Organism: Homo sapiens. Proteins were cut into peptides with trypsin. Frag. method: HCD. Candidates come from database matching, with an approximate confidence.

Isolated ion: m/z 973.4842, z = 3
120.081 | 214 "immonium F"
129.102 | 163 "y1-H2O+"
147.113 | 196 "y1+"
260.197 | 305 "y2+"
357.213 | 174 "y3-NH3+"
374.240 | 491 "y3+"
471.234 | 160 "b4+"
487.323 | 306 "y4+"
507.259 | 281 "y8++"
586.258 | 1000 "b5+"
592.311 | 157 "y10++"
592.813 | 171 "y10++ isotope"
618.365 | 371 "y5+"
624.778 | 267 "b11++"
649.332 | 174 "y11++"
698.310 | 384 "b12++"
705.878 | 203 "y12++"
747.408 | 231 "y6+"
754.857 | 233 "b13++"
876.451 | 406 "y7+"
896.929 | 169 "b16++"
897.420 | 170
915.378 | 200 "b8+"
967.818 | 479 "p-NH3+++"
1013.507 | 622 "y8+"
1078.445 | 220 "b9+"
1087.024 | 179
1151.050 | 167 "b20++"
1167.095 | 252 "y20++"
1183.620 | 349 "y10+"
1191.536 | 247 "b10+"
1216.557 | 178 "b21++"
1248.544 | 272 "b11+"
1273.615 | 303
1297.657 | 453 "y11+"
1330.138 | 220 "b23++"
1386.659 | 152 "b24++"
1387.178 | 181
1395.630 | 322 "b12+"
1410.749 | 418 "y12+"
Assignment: GRQEDAEEYLGFILNGLHEEMLNLK
Certainty: 0.99
Alternative assignments: nothing close
Monoisotopic mass: 2917.4280 Da
Explained intensity: 93%
Backbone bonds with an ion: 19 of 24
Protein: Ubiquitin carboxyl-terminal hydrolase 10 (USP10, Q14694)
Position in protein: 519-543
Precursor neutral mass: 2917.431 Da